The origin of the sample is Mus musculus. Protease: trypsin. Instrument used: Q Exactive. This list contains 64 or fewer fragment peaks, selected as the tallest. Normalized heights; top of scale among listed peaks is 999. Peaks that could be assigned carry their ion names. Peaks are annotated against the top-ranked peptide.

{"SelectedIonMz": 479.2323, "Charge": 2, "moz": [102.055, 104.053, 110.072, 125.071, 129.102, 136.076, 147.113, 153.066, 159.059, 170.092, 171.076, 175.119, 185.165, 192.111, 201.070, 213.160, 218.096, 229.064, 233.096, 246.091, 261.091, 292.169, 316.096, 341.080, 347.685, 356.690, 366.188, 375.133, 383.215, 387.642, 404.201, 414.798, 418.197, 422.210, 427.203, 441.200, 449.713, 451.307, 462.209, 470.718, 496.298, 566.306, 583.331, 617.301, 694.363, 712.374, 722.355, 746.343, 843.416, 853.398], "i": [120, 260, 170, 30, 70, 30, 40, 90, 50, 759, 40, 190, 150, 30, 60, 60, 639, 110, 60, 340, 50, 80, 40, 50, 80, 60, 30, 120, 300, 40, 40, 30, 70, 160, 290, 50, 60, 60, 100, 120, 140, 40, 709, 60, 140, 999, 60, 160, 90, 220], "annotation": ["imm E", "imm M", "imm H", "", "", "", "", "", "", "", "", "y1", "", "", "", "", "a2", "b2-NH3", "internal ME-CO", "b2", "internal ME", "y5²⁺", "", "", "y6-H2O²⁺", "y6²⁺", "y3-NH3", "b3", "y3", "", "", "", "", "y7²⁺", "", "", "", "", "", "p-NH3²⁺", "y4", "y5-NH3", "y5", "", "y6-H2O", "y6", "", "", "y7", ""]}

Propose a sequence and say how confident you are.
NMESLHAR
Probability correct: 99%
Other possibilities: none

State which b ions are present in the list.
b2 and b3.